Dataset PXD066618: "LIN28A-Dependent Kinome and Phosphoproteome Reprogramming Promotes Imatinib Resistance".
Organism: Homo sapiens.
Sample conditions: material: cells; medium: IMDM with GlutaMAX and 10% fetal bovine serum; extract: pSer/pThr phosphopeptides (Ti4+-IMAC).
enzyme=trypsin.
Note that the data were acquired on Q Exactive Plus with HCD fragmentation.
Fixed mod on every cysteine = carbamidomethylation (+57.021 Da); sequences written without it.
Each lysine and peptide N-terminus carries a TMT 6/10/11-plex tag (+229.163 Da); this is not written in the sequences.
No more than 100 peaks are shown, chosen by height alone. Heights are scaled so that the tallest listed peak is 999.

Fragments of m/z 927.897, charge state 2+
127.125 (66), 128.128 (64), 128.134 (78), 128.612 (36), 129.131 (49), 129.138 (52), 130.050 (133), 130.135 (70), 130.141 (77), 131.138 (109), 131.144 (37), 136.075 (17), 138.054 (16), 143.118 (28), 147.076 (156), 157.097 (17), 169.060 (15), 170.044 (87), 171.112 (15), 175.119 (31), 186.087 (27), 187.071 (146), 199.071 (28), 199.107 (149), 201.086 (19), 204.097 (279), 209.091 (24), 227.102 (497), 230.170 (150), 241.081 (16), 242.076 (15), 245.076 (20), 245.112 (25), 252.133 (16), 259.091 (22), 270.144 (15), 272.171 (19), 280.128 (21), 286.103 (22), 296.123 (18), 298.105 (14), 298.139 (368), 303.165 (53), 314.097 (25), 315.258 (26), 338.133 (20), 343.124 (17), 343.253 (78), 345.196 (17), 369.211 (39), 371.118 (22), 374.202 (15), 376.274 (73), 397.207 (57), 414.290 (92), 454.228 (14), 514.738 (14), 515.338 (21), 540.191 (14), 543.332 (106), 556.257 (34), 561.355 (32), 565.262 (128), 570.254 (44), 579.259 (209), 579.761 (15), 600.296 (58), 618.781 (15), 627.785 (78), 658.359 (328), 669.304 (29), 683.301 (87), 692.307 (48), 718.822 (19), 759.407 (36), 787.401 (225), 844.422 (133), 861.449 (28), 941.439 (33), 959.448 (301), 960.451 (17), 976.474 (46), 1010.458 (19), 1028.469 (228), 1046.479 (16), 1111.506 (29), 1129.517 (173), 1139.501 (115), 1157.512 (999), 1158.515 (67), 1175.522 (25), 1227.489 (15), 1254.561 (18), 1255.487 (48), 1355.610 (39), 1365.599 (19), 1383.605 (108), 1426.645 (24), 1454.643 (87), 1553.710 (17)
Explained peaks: 127.125 (reporter), 128.128 (reporter), 128.134 (reporter), 129.131 (reporter), 129.138 (reporter), 130.135 (reporter), 130.141 (reporter), 131.138 (reporter), 131.144 (reporter), 143.118 (int(AV-CO)), 147.076 (y1), 157.097 (int(VG)), 171.112 (int(AV)), 186.087 (y2-H2O), 187.071 (y2-NH3), 199.107 (int(EP-CO)), 201.086 (int(AE)), 204.097 (y2), 209.091 (int(EP-H2O)), 227.102 (int(EP)), 230.170 (tag ion), 245.076 (int(ED)), 280.128 (int(PEA-H2O)), 298.139 (int(PEA)), 303.165 (y3), 315.258 (a1), 343.253 (b1), 374.202 (y4), 397.207 (int(PEAV)), 414.290 (b2), 454.228 (int(PEAVG)), 515.338 (a3), 543.332 (b3), 600.296 (y6), 658.359 (b4), 759.407 (a5), 787.401 (b5), 844.422 (b6), 941.439 (b7-H2O), 959.448 (b7), 960.451 (b7+i), 1028.469 (b8-H3PO4), 1157.512 (b9-H3PO4), 1158.515 (b9-H3PO4+i), 1227.489 (a9), 1254.561 (b10-H3PO4), 1255.487 (b9), 1383.605 (b11-H3PO4), 1454.643 (b12-H3PO4), 1553.710 (b13-H3PO4)
Leading candidate: LAEDEGDS(ph)EPEAVGQ
Est. probability: 0.99
Other possibilities: none in contention
Elemental formula: C70[13C]4H117N17[15N]O35P
Bond coverage: 12 of 14
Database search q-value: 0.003
Protein match: Tyrosine-protein kinase BAZ1B (BAZ1B, Q9UIG0)
Cleavage: one end was not made by the enzyme
Order not shown by the fragments: S8-E9, P10-E11